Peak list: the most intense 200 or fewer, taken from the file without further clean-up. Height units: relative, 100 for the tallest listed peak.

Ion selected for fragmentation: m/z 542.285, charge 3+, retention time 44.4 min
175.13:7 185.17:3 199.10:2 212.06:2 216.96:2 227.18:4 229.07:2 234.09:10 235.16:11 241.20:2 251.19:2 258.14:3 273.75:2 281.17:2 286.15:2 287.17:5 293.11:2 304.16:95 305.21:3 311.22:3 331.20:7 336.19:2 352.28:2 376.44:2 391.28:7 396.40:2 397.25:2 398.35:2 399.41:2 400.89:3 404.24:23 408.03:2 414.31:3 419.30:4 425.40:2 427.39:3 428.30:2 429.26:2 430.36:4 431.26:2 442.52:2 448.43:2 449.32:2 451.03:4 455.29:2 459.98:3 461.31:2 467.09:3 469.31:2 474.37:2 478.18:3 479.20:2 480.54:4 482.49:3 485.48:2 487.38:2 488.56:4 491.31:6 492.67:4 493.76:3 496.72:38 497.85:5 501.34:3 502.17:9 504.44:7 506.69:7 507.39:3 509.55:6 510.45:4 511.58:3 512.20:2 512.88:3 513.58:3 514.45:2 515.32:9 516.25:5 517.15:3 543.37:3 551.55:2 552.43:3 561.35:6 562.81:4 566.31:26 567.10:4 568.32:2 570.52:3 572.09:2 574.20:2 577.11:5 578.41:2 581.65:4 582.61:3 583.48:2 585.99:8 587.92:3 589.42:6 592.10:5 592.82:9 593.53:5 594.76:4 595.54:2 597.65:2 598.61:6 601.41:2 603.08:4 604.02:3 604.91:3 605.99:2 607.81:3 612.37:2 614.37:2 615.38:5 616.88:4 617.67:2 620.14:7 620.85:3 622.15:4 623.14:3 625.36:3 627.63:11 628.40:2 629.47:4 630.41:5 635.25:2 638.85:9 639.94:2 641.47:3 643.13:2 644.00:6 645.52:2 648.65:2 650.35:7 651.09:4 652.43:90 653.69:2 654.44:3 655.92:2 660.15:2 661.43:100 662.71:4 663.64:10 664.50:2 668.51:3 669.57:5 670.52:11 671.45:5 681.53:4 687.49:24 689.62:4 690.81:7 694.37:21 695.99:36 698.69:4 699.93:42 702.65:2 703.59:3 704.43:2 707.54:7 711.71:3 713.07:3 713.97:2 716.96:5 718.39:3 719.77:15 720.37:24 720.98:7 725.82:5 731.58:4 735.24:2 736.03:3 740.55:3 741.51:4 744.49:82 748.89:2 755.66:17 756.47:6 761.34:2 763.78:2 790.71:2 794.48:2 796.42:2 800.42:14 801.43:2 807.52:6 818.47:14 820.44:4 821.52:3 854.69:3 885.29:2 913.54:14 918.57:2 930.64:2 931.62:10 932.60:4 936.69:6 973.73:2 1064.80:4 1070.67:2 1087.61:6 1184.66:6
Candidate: HPNVIQELKFDER
How sure: confident, 99%
Chemical formula: C72H113N21O22 | Bond coverage: 9 of 12
Labelled peaks:
304.16  y2+ +ER
419.30  y3+ +D
566.31  y4+ +F
694.37  y5+ +K
807.52  y6+ +L
404.24  y6++
638.85  y10++
695.99  y11++ +N
744.49  y12++ +P
496.72  y12+++
235.16  b2+ +HP
561.35  b5+ +NVI
818.47  b7+ +QE
931.62  b8+ +L
661.43  b11++ +KFD
800.42  b7-H2O+
913.54  b8-H2O+
652.43  b11-H2O++
932.60  b8+ 13C

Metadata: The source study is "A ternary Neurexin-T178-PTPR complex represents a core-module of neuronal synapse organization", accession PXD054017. Species listed for the study: Mus musculus and Rattus norvegicus. Recorded for this sample: material: brain membrane fraction; genotype: NRX3 knockout; treatment: affinity purification with anti-NRX3; method: Orbitrap Elite, CID top10. Protease for the digest: trypsin. Precursor fragmentation: CID. The fragment scans are low resolution (about ±0.5 m/z).